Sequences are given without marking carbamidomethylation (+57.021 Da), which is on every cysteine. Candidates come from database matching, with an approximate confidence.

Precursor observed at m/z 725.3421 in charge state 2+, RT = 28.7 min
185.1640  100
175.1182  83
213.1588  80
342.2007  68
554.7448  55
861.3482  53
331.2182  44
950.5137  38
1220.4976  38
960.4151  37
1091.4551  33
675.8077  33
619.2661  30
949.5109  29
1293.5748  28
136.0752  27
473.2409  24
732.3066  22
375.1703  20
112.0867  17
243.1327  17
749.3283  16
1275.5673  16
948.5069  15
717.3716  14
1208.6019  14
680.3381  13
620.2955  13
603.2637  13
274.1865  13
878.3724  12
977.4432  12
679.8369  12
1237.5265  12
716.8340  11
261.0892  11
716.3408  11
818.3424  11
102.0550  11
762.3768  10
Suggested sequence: VLEMVEECERR
Est. probability: 0.99
Could also be: -
Mods: only the fixed ones | Molecular formula: C58H100N18O21S2 | Monoisotopic mass: 1448.6752 Da | Precursor error: -3.8 ppm | Matched intensity: 80% | Bonds covered: 9 of 10 | From protein: Tuftelin-interacting protein 11 (TFIP11, Q9UBB9) | Position in protein: 376-386 | Species: Homo sapiens | Neutral mass: 1448.670 Da
Identified fragments:
y1	175.1182
y2	331.2182
y4	620.2955
y5	749.3283
y5^2	375.1703
y6	878.3724
y7	977.4432
y8^2	554.7448
y9	1237.5265
y9^2	619.2661
y10^2	675.8077
b2	213.1588
b3	342.2007
b4	473.2409
b10	1275.5673
y4-17	603.2637
y5-17	732.3066
y6-17	861.3482
y7-17	960.4151
y8-17	1091.4551
y9-17	1220.4976
a2	185.1640
precursor-18^2	716.3408
precursor-17^2	716.8340
int. LE	243.1327
int. EM	261.0892
imm E	102.0550
imm R-17	112.0867

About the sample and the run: This sample is of Homo sapiens origin. Sample conditions: strain: HEK293; material: cells; extract: total proteome; method: SILAC labelling; fraction: 10. Proteins were digested with trypsin. For these spectra the fragmentation method was HCD.